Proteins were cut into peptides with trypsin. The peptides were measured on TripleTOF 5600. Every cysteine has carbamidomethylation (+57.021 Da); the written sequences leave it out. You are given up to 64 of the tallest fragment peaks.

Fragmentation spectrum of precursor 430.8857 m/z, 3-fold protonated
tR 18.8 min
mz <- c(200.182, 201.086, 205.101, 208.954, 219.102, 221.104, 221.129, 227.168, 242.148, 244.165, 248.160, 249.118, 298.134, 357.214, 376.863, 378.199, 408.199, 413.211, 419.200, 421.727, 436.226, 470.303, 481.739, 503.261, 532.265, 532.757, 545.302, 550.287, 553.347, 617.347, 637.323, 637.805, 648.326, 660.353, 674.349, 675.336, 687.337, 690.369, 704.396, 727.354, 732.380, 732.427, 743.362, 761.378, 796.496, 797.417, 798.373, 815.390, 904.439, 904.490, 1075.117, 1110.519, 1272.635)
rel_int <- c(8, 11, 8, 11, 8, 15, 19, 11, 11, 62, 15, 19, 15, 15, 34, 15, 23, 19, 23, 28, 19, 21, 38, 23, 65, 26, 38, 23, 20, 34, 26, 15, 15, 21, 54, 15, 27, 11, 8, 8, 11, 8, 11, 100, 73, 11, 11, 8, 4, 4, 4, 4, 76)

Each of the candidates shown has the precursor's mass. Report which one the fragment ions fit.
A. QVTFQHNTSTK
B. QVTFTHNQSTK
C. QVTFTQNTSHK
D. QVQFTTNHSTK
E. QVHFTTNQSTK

Option A: QVTFQHNTSTK. b and y ions matched in the spectrum: 7 for A, 5 for B, 4 for C, 4 for D and 2 for E.

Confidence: secure
Identified fragments: 248.16: y2, 408.20: y7^2, 419.20: b7-18^2, 481.74: y8^2, 532.27: y9^2, 550.29: y5, 687.34: y6, 798.37: y7-17, 815.39: y7